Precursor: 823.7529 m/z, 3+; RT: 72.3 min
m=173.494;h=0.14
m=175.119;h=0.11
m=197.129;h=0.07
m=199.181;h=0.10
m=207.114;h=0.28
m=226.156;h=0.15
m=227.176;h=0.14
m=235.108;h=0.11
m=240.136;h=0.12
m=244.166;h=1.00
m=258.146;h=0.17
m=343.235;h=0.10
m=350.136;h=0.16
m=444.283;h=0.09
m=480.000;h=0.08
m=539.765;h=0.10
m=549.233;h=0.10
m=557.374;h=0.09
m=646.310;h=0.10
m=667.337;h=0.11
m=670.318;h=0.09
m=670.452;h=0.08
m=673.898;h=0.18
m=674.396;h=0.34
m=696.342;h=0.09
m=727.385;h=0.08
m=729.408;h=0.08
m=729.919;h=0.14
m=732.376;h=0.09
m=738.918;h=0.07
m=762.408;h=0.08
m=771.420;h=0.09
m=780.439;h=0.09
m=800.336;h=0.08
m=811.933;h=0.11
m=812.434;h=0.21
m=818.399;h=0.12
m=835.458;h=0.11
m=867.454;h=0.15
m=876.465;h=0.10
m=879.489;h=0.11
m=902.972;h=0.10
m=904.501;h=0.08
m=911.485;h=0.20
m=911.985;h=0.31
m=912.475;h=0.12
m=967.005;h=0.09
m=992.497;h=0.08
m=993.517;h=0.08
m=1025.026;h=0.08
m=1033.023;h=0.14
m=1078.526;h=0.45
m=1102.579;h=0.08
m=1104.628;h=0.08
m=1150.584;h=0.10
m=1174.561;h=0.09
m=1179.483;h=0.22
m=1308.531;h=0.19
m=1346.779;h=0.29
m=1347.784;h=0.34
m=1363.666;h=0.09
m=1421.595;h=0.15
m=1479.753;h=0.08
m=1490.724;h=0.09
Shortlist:
1) GISFDQAQM[Oxidation]EPSQNHLLLTVPK (90%)
PTMs: oxidation on M9
Formula: C108H173N29O35S
Calculated mass: 2468.2370 Da
Mass error: -0.0 ppm
Share of listed intensity explained: 46%
Cleavages seen: 10 of 21
Measured neutral mass: 2468.237 Da
Stretches of unproven order: G1-S3, D5-Q6, A7-Q8, M9-E10, P11-L16, P21-K22
Annotated peaks: 226.156 y2-H2O+, 240.136 b3-H2O+, 244.166 y2+, 258.146 b3+, 343.235 y3+, 350.136 internal-SFD, 444.283 y4+, 557.374 y5+, 670.452 y6+, 673.898 y12++, 729.408 y13-H2O++, 811.933 y14++, 812.434 y14++ 13C, 867.454 y15-NH3++, 879.489 y16-CH4SO++, 902.972 y16-NH3++, 911.485 y16++, 911.985 y16++ 13C, 967.005 y17-NH3++, 1033.023 y18++, 1346.779 y12+, 1347.784 y12+ 13C

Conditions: Organism of origin: Sus scrofa. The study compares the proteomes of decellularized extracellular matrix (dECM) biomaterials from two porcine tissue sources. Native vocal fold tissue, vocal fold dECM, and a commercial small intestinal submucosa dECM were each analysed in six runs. Conditions of this sample: material: vocal fold; treatment: decellularized. Digestion: trypsin. Measurements were performed with Orbitrap Fusion as the instrument.